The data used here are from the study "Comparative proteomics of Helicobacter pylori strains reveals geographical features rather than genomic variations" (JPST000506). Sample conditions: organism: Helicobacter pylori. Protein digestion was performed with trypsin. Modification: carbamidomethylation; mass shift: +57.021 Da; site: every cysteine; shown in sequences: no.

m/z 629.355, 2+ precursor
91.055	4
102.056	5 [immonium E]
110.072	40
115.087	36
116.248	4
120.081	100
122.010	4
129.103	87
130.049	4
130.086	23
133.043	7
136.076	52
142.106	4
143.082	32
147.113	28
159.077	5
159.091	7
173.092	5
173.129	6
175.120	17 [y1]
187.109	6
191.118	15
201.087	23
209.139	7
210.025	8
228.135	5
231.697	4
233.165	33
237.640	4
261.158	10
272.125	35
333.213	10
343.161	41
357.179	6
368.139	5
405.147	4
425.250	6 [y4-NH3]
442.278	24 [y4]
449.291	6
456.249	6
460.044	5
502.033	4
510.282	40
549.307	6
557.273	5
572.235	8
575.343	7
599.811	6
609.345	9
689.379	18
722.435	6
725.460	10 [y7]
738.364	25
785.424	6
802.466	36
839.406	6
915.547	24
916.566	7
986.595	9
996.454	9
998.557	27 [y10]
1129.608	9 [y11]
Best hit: KMGSEGLIPGLR (confidence 0.90)
Elemental formula: C54H96N16O16S
Share of listed intensity explained: 10%
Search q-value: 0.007
Organism: Helicobacter pylori
Order not fixed by the main ion series: G3-E5, G6-I8, P9-L11